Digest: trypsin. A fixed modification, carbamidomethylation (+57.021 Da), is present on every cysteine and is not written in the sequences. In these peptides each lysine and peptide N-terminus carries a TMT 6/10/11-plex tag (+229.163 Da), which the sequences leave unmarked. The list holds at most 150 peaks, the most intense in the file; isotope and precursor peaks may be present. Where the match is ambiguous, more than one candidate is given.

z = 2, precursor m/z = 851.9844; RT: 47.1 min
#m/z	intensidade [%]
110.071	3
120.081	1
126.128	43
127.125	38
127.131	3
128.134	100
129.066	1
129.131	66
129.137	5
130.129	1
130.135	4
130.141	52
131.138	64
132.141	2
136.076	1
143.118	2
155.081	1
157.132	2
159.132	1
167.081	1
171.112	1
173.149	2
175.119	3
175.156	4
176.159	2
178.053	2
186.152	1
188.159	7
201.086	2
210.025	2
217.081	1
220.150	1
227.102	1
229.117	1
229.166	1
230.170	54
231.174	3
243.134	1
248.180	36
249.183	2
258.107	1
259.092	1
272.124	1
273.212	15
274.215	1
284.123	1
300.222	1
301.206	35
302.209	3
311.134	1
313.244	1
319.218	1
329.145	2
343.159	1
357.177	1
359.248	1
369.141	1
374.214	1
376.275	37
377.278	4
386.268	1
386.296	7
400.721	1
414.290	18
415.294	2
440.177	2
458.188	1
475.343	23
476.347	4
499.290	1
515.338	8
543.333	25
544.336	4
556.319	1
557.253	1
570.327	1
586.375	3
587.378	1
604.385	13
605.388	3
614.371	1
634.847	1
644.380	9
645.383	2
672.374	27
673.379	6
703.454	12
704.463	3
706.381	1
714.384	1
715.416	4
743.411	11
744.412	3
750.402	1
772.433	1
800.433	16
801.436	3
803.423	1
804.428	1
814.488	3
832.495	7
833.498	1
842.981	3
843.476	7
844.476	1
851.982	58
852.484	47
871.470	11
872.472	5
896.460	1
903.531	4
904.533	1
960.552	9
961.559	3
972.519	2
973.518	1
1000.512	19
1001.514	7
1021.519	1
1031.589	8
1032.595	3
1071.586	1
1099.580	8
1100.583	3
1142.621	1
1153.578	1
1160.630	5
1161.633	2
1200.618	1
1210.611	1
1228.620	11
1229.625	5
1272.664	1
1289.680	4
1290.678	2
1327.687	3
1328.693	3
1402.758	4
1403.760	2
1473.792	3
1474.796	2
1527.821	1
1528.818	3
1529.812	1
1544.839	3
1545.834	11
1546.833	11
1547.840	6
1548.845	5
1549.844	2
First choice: ALEEAGAEVEVK
Confidence in the match: 0.99
Alternatives: n/a
PTMs: only the fixed ones | Precursor error: -0.7 ppm | Bonds covered: 11 of 11 | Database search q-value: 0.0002 | Observed mass: 1701.954 Da
Explained peaks: 376.275 is y1, 475.343 is y2, 604.385 is y3, 703.454 is y4, 832.495 is y5, 903.531 is y6, 960.552 is y7, 1031.589 is y8, 1160.630 is y9, 1289.680 is y10, 1402.758 is y11, 301.206 is b1, 414.290 is b2, 543.333 is b3, 672.374 is b4, 743.411 is b5, 800.433 is b6, 871.470 is b7, 1000.512 is b8, 1099.580 is b9, 1228.620 is b10, 1327.687 is b11, 359.248 is y1-NH3, 586.375 is y3-H2O, 814.488 is y5-H2O, 1142.621 is y9-H2O, 1210.611 is b10-H2O, 273.212 is a1, 386.296 is a2, 515.338 is a3, 644.380 is a4, 715.416 is a5, 772.433 is a6, 972.519 is a8, 1071.586 is a9, 842.981 is precursor-H2O++, 843.476 is precursor-NH3++, 851.982 is precursor++, 129.066 is int(AG), 201.086 is int(EA), 229.117 is int(EV), 243.134 is int(LE), 258.107 is int(EAG), 259.092 is int(EE), 329.145 is int(EAGA), 357.177 is int(GAEV), 230.170 is whole tag, 126.128 is tag reporter, 127.125 is tag reporter, 127.131 is tag reporter, 128.134 is tag reporter, 129.131 is tag reporter, 129.137 is tag reporter, 130.129 is tag reporter, 130.135 is tag reporter, 130.141 is tag reporter, 131.138 is tag reporter, 132.141 is tag reporter M+1, 231.174 is whole tag M+1, 274.215 is a1 M+1, 302.209 is b1 M+1, 377.278 is y1 M+1, 415.294 is b2 M+1, 476.347 is y2 M+1, 544.336 is b3 M+1, 587.378 is y3-H2O M+1, 605.388 is y3 M+1, 645.383 is a4 M+1, 673.379 is b4 M+1, 704.463 is y4 M+1, 744.412 is b5 M+1, 801.436 is b6 M+1, 833.498 is y5 M+1, 852.484 is precursor++ M+1, 872.472 is b7 M+1, 904.533 is y6 M+1, 961.559 is y7 M+1, 973.518 is a8 M+1, 1001.514 is b8 M+1, 1032.595 is y8 M+1, 1100.583 is b9 M+1, 1161.633 is y9 M+1, 1229.625 is b10 M+1, 1290.678 is y10 M+1, 1328.693 is b11 M+1, 1403.760 is y11 M+1